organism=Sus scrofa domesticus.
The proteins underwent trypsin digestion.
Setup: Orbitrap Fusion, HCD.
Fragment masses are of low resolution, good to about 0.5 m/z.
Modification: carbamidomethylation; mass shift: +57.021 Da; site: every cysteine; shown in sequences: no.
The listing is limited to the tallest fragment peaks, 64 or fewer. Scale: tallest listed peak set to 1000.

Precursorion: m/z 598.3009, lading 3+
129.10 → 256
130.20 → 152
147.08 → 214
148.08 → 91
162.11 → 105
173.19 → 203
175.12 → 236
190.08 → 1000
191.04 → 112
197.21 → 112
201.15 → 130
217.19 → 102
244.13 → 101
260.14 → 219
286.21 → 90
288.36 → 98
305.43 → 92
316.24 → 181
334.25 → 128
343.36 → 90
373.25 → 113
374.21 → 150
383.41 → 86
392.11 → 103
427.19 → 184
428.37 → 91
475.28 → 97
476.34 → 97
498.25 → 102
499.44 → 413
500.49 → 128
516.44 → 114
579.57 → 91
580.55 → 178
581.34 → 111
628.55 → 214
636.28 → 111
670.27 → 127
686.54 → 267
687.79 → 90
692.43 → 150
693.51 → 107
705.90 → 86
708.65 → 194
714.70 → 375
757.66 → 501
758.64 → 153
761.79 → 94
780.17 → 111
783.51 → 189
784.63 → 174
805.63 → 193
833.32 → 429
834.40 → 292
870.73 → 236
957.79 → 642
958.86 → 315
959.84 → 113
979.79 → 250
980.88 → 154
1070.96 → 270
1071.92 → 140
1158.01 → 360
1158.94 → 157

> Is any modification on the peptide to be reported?
Yes, this peptide carries acetylation on the N-terminus and oxidation on M1.

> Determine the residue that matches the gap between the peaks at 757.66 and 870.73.
A difference of 113.07 is observed; it matches leucine or isoleucine (L/I), residue mass 113.08.

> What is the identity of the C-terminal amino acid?
The residue is arginine (R).

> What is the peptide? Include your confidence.
[Acetyl]-M[Oxidation]DSMLSLSLEEPVKR
Probability correct: 99%
Not ruled out: none found

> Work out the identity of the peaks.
{"y4": 499.44, "y5 +E": 628.55, "y6 +E": 757.66, "y7 +L": 870.73, "y8 +S": 957.79, "y9 +L": 1070.96, "y10 +S": 1158.01, "y10++": 579.57, "b1 +[Acetyl]-M[Oxidation]": 190.08, "b2 +D": 305.43, "b3-H2O": 374.21, "y11++ or b5": 636.28, "y4 13C": 500.49, "y6 13C": 758.64, "y8 13C": 958.86, "y9 13C": 1071.92, "y10 13C": 1158.94}

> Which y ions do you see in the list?
y4, y5, y6, y7, y8, y9 and y10.

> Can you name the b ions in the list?
b1 and b2.